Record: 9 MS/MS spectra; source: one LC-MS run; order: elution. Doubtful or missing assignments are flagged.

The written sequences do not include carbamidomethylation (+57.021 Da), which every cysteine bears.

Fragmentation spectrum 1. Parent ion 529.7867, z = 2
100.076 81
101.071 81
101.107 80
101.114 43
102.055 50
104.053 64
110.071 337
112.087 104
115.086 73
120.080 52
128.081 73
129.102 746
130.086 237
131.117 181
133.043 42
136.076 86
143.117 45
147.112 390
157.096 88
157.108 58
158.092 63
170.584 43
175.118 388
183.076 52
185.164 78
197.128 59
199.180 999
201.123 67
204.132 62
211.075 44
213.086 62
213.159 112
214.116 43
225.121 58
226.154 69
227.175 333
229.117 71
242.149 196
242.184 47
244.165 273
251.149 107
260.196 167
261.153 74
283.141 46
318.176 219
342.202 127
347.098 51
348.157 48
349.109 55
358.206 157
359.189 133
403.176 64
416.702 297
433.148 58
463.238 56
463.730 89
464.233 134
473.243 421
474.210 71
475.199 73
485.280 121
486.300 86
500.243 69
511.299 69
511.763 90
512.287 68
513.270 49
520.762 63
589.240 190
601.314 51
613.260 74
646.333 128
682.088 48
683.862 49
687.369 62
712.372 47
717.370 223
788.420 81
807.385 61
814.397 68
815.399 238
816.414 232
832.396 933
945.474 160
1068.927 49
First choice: LLDACKNPK (firm)
Ions assigned: imm K = 101.107, y1-H2O = 129.102, y1-NH3 = 130.086, imm C(cam) = 133.043, y1 = 147.112, a2 = 199.180, LD-CO internal = 201.123, y2-H2O = 226.154, b2 = 227.175, LD internal = 229.117, y2 = 244.165, b3 = 342.202, y3 = 358.206, y6++ = 359.189, CKN internal = 403.176, y7++ = 416.702, y8-H2O++ = 464.233, y8++ = 473.243, ACKN internal = 474.210, DACK internal = 475.199, y4 = 486.300, y5 = 646.333, y6 = 717.370, y7-H2O = 814.397, b7 = 815.399, y7 = 832.396, y8 = 945.474

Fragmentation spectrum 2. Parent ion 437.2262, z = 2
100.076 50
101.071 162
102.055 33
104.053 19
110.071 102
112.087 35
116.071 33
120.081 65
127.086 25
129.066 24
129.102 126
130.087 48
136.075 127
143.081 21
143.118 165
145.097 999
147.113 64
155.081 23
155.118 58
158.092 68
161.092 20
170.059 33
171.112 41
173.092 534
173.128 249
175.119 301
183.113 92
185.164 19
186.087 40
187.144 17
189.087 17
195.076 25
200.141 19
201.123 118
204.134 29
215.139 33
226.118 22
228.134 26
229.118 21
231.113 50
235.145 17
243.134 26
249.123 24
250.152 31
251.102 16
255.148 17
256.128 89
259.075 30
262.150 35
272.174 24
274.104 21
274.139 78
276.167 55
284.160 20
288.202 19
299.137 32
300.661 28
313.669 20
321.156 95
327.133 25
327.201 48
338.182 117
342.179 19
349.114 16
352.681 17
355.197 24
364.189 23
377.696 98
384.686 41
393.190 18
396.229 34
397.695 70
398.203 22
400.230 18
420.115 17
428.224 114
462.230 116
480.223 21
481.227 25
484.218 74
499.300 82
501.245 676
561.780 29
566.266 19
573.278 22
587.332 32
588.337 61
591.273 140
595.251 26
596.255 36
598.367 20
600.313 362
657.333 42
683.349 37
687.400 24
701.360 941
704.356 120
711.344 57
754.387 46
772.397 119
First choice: TATVYYR (firm)
Ions assigned: imm R-NH3 = 112.087, imm Y = 136.075, a2 = 145.097, b2-H2O = 155.081, y1-NH3 = 158.092, b2 = 173.092, TV-CO internal = 173.128, y1 = 175.119, TV-H2O internal = 183.113, TV internal = 201.123, b3-H2O = 256.128, b3 = 274.139, YY-CO internal = 299.137, y4++ = 300.661, y2-NH3 = 321.156, YY internal = 327.133, y2 = 338.182, y5-H2O++ = 342.179, b4-H2O = 355.197, TVY internal = 364.189, y6-H2O++ = 377.696, p-H2O++ = 428.224, y3-NH3 = 484.218, y3 = 501.245, y4 = 600.313, y5-H2O = 683.349, y5 = 701.360, y6-H2O = 754.387, y6 = 772.397

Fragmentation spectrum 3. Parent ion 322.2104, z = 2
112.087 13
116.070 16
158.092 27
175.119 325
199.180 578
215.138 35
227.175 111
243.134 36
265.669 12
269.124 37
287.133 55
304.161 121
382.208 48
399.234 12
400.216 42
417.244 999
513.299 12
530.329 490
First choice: LIAAAGK (fair)
Ions assigned: a2 = 199.180, b2 = 227.175, y6++ = 265.669, y5-NH3 = 400.216, y5 = 417.244, y6-NH3 = 513.299, y6 = 530.329

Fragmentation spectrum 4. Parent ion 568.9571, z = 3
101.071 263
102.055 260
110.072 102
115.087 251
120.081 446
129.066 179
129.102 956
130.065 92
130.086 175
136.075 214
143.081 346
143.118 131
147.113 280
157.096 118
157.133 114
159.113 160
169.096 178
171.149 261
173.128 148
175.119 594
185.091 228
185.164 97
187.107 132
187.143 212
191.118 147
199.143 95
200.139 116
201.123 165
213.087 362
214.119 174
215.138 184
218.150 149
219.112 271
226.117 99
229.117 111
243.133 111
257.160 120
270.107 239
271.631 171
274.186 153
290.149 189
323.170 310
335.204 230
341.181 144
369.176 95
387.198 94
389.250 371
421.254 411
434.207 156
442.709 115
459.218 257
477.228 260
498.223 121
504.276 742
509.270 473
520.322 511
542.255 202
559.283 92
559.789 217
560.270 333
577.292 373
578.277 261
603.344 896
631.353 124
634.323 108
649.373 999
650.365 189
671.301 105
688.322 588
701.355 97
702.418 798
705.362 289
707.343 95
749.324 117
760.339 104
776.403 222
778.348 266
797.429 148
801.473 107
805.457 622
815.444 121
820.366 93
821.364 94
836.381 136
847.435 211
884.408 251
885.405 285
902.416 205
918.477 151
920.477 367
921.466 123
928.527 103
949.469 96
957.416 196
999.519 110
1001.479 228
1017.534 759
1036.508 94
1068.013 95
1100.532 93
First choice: KAGSDTQPDGVEVFVR (firm)
Ions assigned: imm Q = 101.071, imm E = 102.055, b3-H2O++ = 120.081, y1 = 175.119, b2 = 200.139, b3 = 257.160, PDG internal = 270.107, b6-H2O++ = 271.631, y2 = 274.186, PDGV internal = 369.176, y3 = 421.254, b5 = 459.218, y9++ = 509.270, y4 = 520.322, b6-H2O = 542.255, b6 = 560.270, y5-H2O = 631.353, y5 = 649.373, b7-NH3 = 671.301, b7 = 688.322, y7 = 805.457, y8 = 920.477, b10 = 957.416, y9-H2O = 999.519, y9 = 1017.534
Probable co-eluting peptide: KVEENGTGSVVVDLTR, charge 3, m/z 568.30; its peaks: y3 = 389.250, y4 = 504.276, y5 = 603.344, b9 = 902.416

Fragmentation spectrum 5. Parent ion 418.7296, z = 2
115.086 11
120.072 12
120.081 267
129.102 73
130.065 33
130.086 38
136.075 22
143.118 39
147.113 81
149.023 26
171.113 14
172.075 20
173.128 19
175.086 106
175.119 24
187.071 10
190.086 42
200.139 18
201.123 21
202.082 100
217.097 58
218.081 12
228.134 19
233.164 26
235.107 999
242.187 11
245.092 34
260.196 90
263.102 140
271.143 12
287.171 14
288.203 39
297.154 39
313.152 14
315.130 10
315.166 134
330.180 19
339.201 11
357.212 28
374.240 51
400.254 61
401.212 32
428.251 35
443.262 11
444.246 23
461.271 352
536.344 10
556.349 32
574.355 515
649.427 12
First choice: DFLSNLK (firm)
Ions assigned: imm F = 120.081, y1-H2O = 129.102, y1-NH3 = 130.086, y1 = 147.113, LS-CO internal = 173.128, NL-CO internal = 200.139, LS internal = 201.123, SN internal = 202.082, NL internal = 228.134, a2 = 235.107, y2-H2O = 242.187, b2-H2O = 245.092, y2 = 260.196, b2 = 263.102, LSN-H2O internal = 297.154, LSN internal = 315.166, y3-NH3 = 357.212, y3 = 374.240, LSNL internal = 428.251, y4-H2O = 443.262, y4-NH3 = 444.246, y4 = 461.271, y5-H2O = 556.349, y5 = 574.355

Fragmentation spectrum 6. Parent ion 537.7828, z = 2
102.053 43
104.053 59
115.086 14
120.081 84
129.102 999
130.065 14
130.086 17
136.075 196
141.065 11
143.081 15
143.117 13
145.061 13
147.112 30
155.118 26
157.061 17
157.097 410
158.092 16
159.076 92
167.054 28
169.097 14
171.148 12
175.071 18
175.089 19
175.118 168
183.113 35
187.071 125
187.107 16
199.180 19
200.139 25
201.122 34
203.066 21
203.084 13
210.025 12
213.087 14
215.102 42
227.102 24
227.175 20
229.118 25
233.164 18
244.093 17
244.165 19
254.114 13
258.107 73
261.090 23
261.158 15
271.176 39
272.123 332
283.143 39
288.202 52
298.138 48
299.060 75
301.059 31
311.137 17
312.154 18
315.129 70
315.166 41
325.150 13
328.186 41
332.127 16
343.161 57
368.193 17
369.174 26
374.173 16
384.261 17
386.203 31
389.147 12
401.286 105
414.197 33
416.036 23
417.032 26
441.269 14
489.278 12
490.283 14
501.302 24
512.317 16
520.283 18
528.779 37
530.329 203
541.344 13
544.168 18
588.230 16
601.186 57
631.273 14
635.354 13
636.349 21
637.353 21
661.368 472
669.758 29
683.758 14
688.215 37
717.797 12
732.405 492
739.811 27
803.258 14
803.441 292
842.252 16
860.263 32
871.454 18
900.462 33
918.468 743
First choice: GVDAAMELLR (firm)
Ions assigned: imm M = 104.053, AA-CO internal = 115.086, a2 = 129.102, AA internal = 143.081, b2 = 157.097, y1-NH3 = 158.092, DA-CO internal = 159.076, AM-CO internal = 175.089, y1 = 175.118, DA internal = 187.071, VD-CO internal = 187.107, LL-CO internal = 199.180, AM internal = 203.084, VD internal = 215.102, LL internal = 227.175, b3-H2O = 254.114, DAA internal = 258.107, ME internal = 261.090, y2-NH3 = 271.176, b3 = 272.123, y2 = 288.202, a4 = 315.166, b4-H2O = 325.150, AME internal = 332.127, b4 = 343.161, MEL internal = 374.173, y3-NH3 = 384.261, a5 = 386.203, DAAM internal = 389.147, y3 = 401.286, b5 = 414.197, y4-H2O = 512.317, p-H2O++ = 528.779, y4 = 530.329, y5 = 661.368, y6 = 732.405, y7 = 803.441, y8 = 918.468

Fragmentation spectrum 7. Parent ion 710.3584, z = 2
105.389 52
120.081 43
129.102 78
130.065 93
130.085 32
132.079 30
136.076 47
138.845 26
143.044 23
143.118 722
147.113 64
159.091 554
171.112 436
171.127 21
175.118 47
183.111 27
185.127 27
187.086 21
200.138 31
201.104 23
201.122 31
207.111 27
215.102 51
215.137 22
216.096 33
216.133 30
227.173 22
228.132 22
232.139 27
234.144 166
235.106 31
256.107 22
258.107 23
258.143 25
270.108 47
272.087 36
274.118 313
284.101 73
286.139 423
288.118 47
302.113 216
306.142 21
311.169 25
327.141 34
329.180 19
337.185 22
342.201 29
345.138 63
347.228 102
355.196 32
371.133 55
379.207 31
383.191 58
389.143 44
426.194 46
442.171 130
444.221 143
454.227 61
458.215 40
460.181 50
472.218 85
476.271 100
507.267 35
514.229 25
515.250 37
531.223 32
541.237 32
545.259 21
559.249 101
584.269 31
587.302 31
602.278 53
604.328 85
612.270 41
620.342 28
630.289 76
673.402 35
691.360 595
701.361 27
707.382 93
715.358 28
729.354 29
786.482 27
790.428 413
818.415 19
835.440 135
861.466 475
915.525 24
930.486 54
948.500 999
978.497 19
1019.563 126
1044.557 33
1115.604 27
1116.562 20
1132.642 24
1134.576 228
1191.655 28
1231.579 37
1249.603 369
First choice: AVDWSAVSQELSK (firm)
Ions assigned: y1-H2O = 129.102, y1-NH3 = 130.085, a2 = 143.118, y1 = 147.113, imm W = 159.091, b2 = 171.112, LS-H2O internal = 183.111, LS internal = 201.122, VD internal = 215.102, SQ internal = 216.096, y2-H2O = 216.133, y2 = 234.144, WS-H2O internal = 256.107, QE internal = 258.107, a3 = 258.143, WS internal = 274.118, b3 = 286.139, DW internal = 302.113, SQE internal = 345.138, y3 = 347.228, DWS-H2O internal = 371.133, DWS internal = 389.143, a4 = 444.221, DWSA internal = 460.181, b4 = 472.218, y4 = 476.271, b5-H2O = 541.237, b5 = 559.249, y5-NH3 = 587.302, y5 = 604.328, b6 = 630.289, y6 = 691.360, a7 = 701.361, b7 = 729.354, y7 = 790.428, y8 = 861.466, y9-H2O = 930.486, y9 = 948.500, y10-H2O = 1116.562, y10 = 1134.576, y11 = 1249.603
Probable co-eluting peptide: EGTLALQSLQFGR, charge 2, m/z 710.38; its peaks: y1 = 175.118, y2 = 232.139, b3 = 288.118, y3 = 379.207, y4 = 507.267, y6 = 707.382, y7 = 835.440, y9 = 1019.563, y10 = 1132.642

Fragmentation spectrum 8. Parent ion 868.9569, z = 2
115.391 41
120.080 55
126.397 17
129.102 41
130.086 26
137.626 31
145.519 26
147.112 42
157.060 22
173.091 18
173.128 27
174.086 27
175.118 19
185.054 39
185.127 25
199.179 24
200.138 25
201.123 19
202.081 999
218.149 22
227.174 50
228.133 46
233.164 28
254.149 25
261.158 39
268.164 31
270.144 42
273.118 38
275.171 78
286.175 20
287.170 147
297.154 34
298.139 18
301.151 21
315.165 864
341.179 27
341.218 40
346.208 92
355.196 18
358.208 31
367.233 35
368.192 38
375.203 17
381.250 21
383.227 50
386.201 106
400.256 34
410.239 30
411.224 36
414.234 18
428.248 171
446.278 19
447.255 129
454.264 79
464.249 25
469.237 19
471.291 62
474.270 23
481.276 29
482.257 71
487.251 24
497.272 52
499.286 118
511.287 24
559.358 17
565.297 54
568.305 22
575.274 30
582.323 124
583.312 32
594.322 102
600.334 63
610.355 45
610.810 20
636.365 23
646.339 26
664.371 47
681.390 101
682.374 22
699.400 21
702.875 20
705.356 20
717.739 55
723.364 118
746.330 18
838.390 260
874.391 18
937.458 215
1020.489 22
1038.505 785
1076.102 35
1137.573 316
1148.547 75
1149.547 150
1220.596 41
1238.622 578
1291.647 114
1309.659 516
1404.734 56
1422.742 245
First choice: SNILATVTVDEFTAGAK (firm)
Ions assigned: imm F = 120.080, y1-H2O = 129.102, y1-NH3 = 130.086, y1 = 147.112, AT internal = 173.091, a2 = 174.086, b2-NH3 = 185.054, LA internal = 185.127, IL-CO internal = 199.179, y2-H2O = 200.138, y2-NH3 = 201.123, b2 = 202.081, y2 = 218.149, IL internal = 227.174, NI internal = 228.133, LAT-H2O internal = 268.164, y3 = 275.171, LAT internal = 286.175, a3 = 287.170, b3-H2O = 297.154, b3-NH3 = 298.139, TAGA internal = 301.151, b3 = 315.165, NIL internal = 341.218, y4 = 346.208, a4 = 400.256, b4-H2O = 410.239, b4-NH3 = 411.224, b4 = 428.248, y5 = 447.255, y9++ = 469.237, a5 = 471.291, b5-H2O = 481.276, b5-NH3 = 482.257, b5 = 499.286, b6-H2O = 582.323, b6-NH3 = 583.312, y6 = 594.322, b6 = 600.334, y12-H2O++ = 610.810, b7-H2O = 681.390, b7-NH3 = 682.374, b7 = 699.400, y14-H2O++ = 702.875, y7-H2O = 705.356, y7 = 723.364, y8 = 838.390, y9 = 937.458, y10-H2O = 1020.489, y10 = 1038.505, y11 = 1137.573, y12 = 1238.622, y13-H2O = 1291.647, y13 = 1309.659, y14-H2O = 1404.734, y14 = 1422.742

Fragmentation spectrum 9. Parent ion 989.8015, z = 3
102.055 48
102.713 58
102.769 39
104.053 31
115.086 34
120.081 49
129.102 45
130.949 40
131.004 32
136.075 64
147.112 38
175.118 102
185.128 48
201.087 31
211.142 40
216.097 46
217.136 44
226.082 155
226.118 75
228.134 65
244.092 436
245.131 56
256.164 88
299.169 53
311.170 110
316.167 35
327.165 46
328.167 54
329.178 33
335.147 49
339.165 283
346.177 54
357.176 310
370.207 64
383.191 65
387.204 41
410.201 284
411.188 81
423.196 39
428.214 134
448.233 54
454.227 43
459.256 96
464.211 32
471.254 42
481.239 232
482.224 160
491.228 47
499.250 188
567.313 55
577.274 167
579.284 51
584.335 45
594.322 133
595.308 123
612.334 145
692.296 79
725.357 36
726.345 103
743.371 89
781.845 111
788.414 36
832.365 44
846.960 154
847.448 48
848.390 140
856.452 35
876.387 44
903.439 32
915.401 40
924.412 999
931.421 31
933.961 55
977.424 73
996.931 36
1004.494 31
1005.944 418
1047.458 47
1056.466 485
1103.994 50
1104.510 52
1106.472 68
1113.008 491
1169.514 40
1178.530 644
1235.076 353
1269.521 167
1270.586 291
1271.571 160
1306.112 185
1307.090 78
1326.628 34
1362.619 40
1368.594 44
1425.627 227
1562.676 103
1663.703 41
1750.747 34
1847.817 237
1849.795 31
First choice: ENLAALMITYPSTHGVYEEGVDEICR (firm)
Ions assigned: a1 = 102.055, imm M = 104.053, imm Y = 136.075, y1 = 175.118, LA internal = 185.128, a2 = 216.097, LM-CO internal = 217.136, b2-H2O = 226.082, NL internal = 228.134, b2 = 244.092, LM internal = 245.131, LAA internal = 256.164, NLA internal = 299.169, ALM internal = 316.167, MIT-H2O internal = 328.167, a3 = 329.178, y2 = 335.147, b3-H2O = 339.165, MIT internal = 346.177, b3 = 357.176, NLAA internal = 370.207, AALM internal = 387.204, b4-H2O = 410.201, b4-NH3 = 411.188, PSTH internal = 423.196, b4 = 428.214, y3 = 448.233, a5 = 471.254, b5-H2O = 481.239, b5-NH3 = 482.224, b5 = 499.250, y4 = 577.274, PSTHGV internal = 579.284, a6 = 584.335, b6-H2O = 594.322, b6-NH3 = 595.308, b6 = 612.334, y5 = 692.296, b7-H2O = 725.357, b7-NH3 = 726.345, b7 = 743.371, y13++ = 781.845, y14++ = 832.365, y7 = 848.390, b8 = 856.452, y16-H2O++ = 915.401, y16++ = 924.412, y8 = 977.424, y17-H2O++ = 996.931, y17++ = 1005.944, y18-H2O++ = 1047.458, y18++ = 1056.466, y19-H2O++ = 1103.994, y9 = 1106.472, y19++ = 1113.008, y20-H2O++ = 1169.514, y20++ = 1178.530, y21++ = 1235.076, y22++ = 1270.586, y23++ = 1306.112, y11 = 1368.594, y12 = 1425.627, y13 = 1562.676, y15 = 1750.747, y16 = 1847.817

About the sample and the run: This sample is of Marchantia polymorpha origin. Conditions of this sample: run type: fraction series; material: thallus with rhizoids; pooled conditions: Tak-1, Tak-2, Mpfer-1, Mpmri-1; extract: strong cation exchange fractionation; fraction: SCX fraction 7. The protease here was trypsin. The peptide ions were fragmented by HCD; the mass spectrometer was Q Exactive Plus.